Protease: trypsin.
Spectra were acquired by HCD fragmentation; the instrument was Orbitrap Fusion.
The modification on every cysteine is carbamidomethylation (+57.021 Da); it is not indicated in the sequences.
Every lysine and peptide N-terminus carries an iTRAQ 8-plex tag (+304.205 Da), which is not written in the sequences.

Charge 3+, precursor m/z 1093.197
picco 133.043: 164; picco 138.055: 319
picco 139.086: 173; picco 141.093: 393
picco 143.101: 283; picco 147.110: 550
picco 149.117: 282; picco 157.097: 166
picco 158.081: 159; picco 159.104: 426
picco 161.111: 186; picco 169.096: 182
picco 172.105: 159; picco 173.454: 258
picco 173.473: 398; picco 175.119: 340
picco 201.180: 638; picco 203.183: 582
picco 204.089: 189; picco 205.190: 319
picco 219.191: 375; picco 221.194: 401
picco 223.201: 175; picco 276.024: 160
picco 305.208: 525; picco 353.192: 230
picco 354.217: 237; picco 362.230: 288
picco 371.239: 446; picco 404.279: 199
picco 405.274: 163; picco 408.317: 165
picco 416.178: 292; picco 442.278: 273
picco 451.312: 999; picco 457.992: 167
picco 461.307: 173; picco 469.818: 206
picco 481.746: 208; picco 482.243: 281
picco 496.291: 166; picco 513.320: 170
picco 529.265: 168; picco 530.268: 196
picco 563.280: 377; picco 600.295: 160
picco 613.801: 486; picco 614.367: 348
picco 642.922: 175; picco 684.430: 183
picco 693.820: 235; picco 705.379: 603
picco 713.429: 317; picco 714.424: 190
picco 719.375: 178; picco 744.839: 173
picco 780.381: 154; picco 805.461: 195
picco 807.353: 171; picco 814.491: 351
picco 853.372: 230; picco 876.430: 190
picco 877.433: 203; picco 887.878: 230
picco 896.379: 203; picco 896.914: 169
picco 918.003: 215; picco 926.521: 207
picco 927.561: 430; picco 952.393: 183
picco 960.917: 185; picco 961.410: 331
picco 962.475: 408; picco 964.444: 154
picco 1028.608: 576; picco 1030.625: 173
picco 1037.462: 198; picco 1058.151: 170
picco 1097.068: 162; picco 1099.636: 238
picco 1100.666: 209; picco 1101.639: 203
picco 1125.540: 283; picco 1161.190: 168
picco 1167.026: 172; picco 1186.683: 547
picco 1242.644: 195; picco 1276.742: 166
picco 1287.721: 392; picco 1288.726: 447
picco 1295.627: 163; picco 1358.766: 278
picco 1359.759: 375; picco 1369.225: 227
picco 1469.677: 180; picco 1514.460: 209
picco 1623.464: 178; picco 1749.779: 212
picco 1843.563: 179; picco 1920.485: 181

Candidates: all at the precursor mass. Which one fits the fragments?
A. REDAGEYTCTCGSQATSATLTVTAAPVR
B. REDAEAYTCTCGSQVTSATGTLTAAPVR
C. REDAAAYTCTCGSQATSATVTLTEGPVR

REDAGEYTCTCGSQATSATLTVTAAPVR, choice A.

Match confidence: very high
Peak assignments:
y1 175.119
y3 371.239
y4 442.278
y5 513.320
y6 614.367
y7 713.429
y8 814.491
y9 927.561
y10 1028.608
y11 1099.636
y12 1186.683
y13 1287.721
y14 1358.766
b1 461.307
b3 705.379
b3²⁺ 353.192
b6 962.475
b6²⁺ 481.746
b7 1125.540
b7²⁺ 563.280
b8²⁺ 613.801
b9²⁺ 693.820
b13²⁺ 896.379
y3-NH3 354.217
y5-NH3 496.291
b10-H2O 1469.677
b13-NH3²⁺ 887.878
b16-H2O²⁺ 1037.462
b19-H2O²⁺ 1167.026
immonium C(cam) 133.043
y13 iso1 1288.726
y14 iso1 1359.759